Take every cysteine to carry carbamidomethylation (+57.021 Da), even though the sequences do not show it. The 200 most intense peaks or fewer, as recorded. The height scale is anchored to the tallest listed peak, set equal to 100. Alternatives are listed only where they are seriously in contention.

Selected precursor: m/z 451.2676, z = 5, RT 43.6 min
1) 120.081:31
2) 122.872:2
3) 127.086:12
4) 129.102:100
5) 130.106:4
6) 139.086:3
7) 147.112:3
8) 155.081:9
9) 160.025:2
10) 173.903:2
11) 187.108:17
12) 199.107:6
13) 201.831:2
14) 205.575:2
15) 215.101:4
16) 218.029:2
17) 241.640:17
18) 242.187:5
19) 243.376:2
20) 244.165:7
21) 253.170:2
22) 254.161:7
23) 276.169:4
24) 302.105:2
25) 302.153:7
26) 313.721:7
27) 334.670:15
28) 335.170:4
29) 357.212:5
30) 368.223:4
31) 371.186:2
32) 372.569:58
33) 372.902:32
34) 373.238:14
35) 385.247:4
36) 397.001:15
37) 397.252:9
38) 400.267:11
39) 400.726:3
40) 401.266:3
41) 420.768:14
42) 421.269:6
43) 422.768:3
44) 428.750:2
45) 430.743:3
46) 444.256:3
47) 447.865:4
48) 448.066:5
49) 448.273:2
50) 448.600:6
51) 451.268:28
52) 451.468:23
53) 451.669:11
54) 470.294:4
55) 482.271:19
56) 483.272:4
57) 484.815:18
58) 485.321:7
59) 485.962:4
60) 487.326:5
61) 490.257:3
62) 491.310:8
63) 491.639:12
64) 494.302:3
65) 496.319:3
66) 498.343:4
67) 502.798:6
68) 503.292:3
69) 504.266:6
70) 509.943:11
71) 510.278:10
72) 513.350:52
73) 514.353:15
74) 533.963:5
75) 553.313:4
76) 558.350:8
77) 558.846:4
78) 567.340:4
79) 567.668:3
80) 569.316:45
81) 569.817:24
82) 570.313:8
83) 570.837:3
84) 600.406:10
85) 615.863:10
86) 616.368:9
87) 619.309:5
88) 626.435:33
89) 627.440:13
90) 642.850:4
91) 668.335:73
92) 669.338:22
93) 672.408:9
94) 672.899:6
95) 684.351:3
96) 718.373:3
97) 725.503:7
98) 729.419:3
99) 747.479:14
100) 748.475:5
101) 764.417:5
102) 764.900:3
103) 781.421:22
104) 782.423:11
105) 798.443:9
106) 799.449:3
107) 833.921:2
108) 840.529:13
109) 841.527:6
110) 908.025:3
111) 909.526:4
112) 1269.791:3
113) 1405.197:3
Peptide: PRIDADLKLDFKDVLLRPK, probability 99%
Molecular formula: C103H174N28O28
Calculated mass: 2251.3052 Da
Intensity explained: 78%
Observed mass: 2251.302 Da
Order not fixed by the main ion series: P1-R2, I3-D4
Peak labels: 120.081 imm F; 129.102 y1-H2O; 130.106 y1-H2O iso1; 147.112 y1; 187.108 internal-DV-CO; 215.101 internal-DV; 241.640 b4++; 242.187 internal-LK; 244.165 y2; 254.161 b2; 276.169 internal-FK; 313.721 y5++; 334.670 b6++; 335.170 b6++ iso1; 357.212 internal-DLK; 372.569 y9+++; 372.902 y9+++ iso1; 373.238 y9+++ iso2; 400.267 y3; 401.266 y3 iso1; 420.768 y7++; 421.269 y7++ iso1; 447.865 prec-NH3^5; 448.066 prec-NH3^5 iso1; 451.268 prec^5; 451.468 prec^5 iso1; 451.669 prec^5 iso2; 470.294 internal-DLKL; 482.271 b4; 483.272 b4 iso1; 484.815 y8++; 485.321 y8++ iso1; 496.319 y4-NH3; 502.798 b9-H2O++; 503.292 b9-NH3++; 509.943 b13+++; 510.278 b13+++ iso1; 513.350 y4; 514.353 y4 iso1; 553.313 b5; 558.350 y9++; 558.846 y9++ iso1; 567.340 y14+++; 569.316 b10++; 569.817 b10++ iso1; 615.863 y10++; 616.368 y10++ iso1; 626.435 y5; 627.440 y5 iso1; 642.850 b11++; 668.335 b6; 669.338 b6 iso1; 672.408 y11++; 725.503 y6; 764.417 b13++; 781.421 b7; 782.423 b7 iso1; 840.529 y7; 841.527 y7 iso1

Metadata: Taxonomy: Homo sapiens. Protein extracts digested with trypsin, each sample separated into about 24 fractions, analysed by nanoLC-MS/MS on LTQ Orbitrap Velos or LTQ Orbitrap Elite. Protease used: trypsin. The peptide ions were fragmented by HCD.